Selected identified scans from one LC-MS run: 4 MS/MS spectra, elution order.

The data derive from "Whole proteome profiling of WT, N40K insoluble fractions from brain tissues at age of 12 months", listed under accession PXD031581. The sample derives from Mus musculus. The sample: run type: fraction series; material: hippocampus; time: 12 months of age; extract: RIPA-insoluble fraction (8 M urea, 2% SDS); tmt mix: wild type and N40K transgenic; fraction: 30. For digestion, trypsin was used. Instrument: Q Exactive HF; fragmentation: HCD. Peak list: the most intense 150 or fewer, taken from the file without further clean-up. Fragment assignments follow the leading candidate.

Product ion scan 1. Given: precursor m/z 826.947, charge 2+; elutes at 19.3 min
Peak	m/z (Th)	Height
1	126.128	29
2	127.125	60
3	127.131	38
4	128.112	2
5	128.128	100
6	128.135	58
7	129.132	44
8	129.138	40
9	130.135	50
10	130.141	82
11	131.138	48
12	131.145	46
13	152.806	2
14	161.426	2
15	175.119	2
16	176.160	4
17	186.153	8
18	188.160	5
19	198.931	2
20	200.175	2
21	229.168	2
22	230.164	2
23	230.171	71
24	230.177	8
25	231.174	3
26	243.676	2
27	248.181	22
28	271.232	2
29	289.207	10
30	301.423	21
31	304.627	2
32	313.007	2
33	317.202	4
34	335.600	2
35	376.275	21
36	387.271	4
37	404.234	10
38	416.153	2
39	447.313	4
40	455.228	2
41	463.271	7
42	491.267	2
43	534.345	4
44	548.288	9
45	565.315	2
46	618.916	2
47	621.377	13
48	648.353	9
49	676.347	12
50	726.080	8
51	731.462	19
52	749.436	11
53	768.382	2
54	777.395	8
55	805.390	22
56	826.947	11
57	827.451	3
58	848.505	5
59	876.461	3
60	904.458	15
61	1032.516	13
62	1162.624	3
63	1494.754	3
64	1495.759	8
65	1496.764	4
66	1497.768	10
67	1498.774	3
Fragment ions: reporter at 126.128, reporter at 127.125, reporter at 127.131, reporter at 128.128, reporter at 128.135, reporter at 129.132, reporter at 129.138, reporter at 130.135, reporter at 130.141, reporter at 131.138, reporter at 131.145, intact tag at 230.171, intact tag iso1 at 231.174, a1 at 289.207, b1 at 317.202, y1 at 376.275, b2 at 404.234, y2 at 447.313, a3 at 463.271, b3 at 491.267, y3 at 534.345, b4 at 548.288, y4 at 621.377, a5 at 648.353, b5 at 676.347, y5 at 749.436, a6 at 777.395, b6 at 805.390, p²⁺ at 826.947, p²⁺ iso1 at 827.451, y6 at 848.505, a7 at 876.461, b7 at 904.458, b8 at 1032.516, y9 at 1162.624
Best candidate: (+229.16)-SSSGQEVQSSAK(+229.16)
Confidence: 99%

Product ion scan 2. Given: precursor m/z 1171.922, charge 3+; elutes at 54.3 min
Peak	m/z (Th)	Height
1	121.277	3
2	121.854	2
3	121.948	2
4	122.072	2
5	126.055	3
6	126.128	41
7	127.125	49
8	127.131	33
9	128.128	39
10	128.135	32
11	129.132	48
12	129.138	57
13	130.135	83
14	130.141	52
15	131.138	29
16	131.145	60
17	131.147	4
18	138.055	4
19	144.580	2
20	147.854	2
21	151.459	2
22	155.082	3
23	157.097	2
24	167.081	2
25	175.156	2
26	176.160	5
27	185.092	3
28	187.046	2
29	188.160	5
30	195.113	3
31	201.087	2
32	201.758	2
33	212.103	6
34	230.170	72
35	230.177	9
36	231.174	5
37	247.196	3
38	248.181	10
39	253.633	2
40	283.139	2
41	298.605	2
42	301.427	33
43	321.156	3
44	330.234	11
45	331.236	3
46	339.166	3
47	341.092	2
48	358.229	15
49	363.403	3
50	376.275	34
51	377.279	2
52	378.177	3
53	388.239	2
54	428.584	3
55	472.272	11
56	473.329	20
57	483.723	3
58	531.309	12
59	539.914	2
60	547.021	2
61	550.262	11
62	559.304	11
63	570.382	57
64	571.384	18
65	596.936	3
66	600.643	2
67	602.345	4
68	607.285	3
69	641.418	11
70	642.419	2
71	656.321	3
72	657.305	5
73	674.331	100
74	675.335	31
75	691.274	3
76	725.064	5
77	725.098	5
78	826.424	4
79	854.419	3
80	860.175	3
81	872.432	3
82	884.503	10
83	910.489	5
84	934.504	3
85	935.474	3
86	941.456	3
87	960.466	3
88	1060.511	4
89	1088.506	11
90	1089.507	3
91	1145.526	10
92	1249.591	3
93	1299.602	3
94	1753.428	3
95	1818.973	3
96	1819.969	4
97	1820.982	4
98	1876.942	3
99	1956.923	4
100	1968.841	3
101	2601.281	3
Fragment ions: reporter at 126.128, reporter at 127.125, reporter at 127.131, reporter at 128.128, reporter at 128.135, reporter at 129.132, reporter at 129.138, reporter at 130.135, reporter at 130.141, reporter at 131.138, reporter at 131.145, reporter at 131.147, internal-GP at 155.082, internal-PS-CO at 157.097, internal-PS-H2O at 167.081, internal-PS at 185.092, internal-PP at 195.113, internal-EA at 201.087, internal-PN at 212.103, intact tag at 230.170, intact tag iso1 at 231.174, a1 at 330.234, a1 iso1 at 331.236, internal-PGPS at 339.166, b1 at 358.229, y1 at 376.275, y1 iso1 at 377.279, b2 at 472.272, y2 at 473.329, a3 at 531.309, internal-PGPSPN at 550.262, b3 at 559.304, y3 at 570.382, y3 iso1 at 571.384, y4 at 641.418, y4 iso1 at 642.419, b4-H2O at 656.321, b4-NH3 at 657.305, b4 at 674.331, b4 iso1 at 675.335, b6-H2O at 854.419, b6 at 872.432, y6 at 884.503, b7-H2O at 941.456, a8 at 1060.511, b8 at 1088.506, b8 iso1 at 1089.507, b9 at 1145.526, b11 at 1299.602, y14 at 1818.973, y14 iso1 at 1819.969, y14 iso2 at 1820.982
Best candidate: (+229.16)-QNSDPTSEGPGPSPNPPSWVRPDNEAPPK(+229.16) with an M+1 precursor
Confidence: 95%

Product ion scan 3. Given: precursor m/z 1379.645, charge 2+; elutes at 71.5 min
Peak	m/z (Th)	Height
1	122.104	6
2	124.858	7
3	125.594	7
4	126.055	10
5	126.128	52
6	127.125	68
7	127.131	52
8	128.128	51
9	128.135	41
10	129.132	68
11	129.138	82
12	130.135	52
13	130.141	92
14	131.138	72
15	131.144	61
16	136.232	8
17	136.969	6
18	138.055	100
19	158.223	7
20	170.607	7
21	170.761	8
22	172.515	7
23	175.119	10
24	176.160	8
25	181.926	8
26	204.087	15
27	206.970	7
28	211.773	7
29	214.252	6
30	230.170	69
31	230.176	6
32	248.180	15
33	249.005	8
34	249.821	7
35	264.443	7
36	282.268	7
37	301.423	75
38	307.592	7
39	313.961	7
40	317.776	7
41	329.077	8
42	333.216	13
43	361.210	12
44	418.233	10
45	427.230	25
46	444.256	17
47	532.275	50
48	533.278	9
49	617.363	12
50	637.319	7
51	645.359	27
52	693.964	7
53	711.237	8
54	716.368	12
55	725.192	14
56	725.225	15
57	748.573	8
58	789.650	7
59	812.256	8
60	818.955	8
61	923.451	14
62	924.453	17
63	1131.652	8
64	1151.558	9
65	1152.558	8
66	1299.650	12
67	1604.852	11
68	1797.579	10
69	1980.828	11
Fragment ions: reporter at 126.128, reporter at 127.125, reporter at 127.131, reporter at 128.128, reporter at 128.135, reporter at 129.132, reporter at 129.138, reporter at 130.135, reporter at 130.141, reporter at 131.138, reporter at 131.144, y1 at 175.119, intact tag at 230.170, a1 at 333.216, b1 at 361.210, b2 at 418.233, y4-NH3 at 427.230, y4 at 444.256, b3 at 532.275, b3 iso1 at 533.278, a4 at 617.363, b4 at 645.359, y7 at 716.368, b6 at 923.451, b6 iso1 at 924.453, b8 at 1151.558, b8 iso1 at 1152.558
Best candidate: (+229.16)-MGNLYDIDEDQM(+15.99)LQETGNPATR with an M+2 precursor
Confidence: 90%

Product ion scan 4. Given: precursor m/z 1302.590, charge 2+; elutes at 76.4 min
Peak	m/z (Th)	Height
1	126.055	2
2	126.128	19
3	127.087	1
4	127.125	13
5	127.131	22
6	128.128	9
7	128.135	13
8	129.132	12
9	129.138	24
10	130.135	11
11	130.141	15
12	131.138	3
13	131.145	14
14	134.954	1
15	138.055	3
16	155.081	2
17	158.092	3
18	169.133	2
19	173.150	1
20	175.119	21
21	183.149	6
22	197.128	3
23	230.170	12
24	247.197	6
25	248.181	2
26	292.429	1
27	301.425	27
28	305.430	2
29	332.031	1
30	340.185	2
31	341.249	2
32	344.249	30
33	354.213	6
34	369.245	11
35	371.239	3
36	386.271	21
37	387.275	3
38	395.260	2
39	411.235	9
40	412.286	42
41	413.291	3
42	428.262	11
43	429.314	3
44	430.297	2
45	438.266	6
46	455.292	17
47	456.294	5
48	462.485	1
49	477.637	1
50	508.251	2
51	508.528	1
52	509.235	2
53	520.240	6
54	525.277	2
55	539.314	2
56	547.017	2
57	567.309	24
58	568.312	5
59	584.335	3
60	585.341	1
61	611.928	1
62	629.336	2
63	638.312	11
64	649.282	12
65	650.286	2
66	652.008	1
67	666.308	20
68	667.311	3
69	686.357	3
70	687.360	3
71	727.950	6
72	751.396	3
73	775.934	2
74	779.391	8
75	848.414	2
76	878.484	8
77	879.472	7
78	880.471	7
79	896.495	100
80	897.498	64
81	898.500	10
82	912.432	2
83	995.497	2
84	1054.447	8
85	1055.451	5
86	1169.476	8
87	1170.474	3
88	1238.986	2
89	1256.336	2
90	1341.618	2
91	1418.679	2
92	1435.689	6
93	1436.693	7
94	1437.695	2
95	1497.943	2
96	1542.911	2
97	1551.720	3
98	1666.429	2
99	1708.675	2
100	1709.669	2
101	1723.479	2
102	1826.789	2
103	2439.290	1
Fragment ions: reporter at 126.128, internal-GP-CO at 127.087, reporter at 127.125, reporter at 127.131, reporter at 128.128, reporter at 128.135, reporter at 129.132, reporter at 129.138, reporter at 130.135, reporter at 130.141, reporter at 131.138, reporter at 131.145, internal-GP at 155.081, y1-NH3 at 158.092, internal-PV-CO at 169.133, y1 at 175.119, internal-PV at 197.128, intact tag at 230.170, y3-NH3 at 354.213, y3 at 371.239, b1 at 386.271, b1 iso1 at 387.275, y4-NH3 at 411.235, y4 at 428.262, b2-NH3 at 520.240, y5-NH3 at 525.277, y6 at 629.336, a3 at 638.312, b3-NH3 at 649.282, b3-NH3 iso1 at 650.286, b3 at 666.308, b3 iso1 at 667.311, y7 at 686.357, y7 iso1 at 687.360, a4 at 751.396, b4 at 779.391, y9-H2O at 878.484, y9-NH3 at 879.472, y9-NH3 iso1 at 880.471, y9 at 896.495, y9 iso1 at 897.498, y9 iso2 at 898.500, b6 at 1054.447, b6 iso1 at 1055.451, b7 at 1169.476, b7 iso1 at 1170.474, y14-NH3 at 1418.679, y14 at 1435.689, y14 iso1 at 1436.693, y14 iso2 at 1437.695, b12 at 1708.675, b12 iso1 at 1709.669
Best candidate: (+229.16)-RC(+47.98)ELC(+57.02)DDGYFGDPLGSNGPVR
Confidence: 90%